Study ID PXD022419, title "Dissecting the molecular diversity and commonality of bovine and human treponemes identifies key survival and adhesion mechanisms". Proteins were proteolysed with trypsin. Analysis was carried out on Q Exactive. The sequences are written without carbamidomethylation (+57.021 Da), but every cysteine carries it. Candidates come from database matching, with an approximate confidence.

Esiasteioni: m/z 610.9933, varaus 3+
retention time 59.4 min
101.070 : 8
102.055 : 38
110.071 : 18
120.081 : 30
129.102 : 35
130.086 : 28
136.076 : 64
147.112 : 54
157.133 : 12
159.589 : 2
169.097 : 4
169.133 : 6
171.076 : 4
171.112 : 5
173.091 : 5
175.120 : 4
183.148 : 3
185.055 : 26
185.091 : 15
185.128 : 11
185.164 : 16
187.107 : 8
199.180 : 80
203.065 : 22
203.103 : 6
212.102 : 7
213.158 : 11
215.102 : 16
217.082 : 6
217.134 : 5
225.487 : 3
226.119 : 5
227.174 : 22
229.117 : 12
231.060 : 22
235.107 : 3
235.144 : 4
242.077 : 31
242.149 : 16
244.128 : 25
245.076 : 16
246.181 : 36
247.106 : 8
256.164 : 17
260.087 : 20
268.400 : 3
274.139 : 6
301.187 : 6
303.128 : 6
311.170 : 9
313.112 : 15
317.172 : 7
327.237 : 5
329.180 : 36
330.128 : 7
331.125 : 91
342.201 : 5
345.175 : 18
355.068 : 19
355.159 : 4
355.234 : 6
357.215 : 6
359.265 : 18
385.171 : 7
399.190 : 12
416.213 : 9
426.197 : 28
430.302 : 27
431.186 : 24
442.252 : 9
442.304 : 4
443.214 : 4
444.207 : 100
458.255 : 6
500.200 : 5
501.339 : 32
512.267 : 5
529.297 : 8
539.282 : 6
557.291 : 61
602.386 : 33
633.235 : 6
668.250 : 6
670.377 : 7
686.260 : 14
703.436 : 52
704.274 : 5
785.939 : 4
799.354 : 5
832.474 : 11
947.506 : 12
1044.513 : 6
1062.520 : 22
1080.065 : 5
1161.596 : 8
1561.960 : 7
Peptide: IIDSGALVDDETTAALVK
Confidence in the match: very strong
Not ruled out: -
Modifications: none
Mass error: -2.3 ppm
Cleavages seen: 14 of 17
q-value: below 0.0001
Protein: Adenylate kinase (adk, A0AA87NPV4)
Position in protein: 52-69
Stretches of unproven order: S4-A6
Annotation: 102.06 immonium E; 129.10 y1-H2O; 130.09 y1-NH3; 147.11 y1; 199.18 a2; 226.12 int. TAA-H2O; 227.17 b2; 242.08 int. DSG-H2O; 242.15 int. GAL; 244.13 int. TAA; 246.18 y2; 256.16 int. AAL; 260.09 int. DSG; 274.14 int. TTA; 329.18 int. SGAL; 330.13 int. VDD; 331.13 int. DSGA; 342.20 b3; 345.18 int. TTAA; 355.23 int. AALV; 357.22 int. TAAL; 359.27 y3; 430.30 y4; 443.21 int. LVDD; 501.34 y5; 529.30 a6; 539.28 b6-H2O; 557.29 b6; 602.39 y6; 670.38 b7; 703.44 y7; 832.47 y8; 947.51 y9; 1044.51 y10-H2O; 1062.52 y10; 1161.60 y11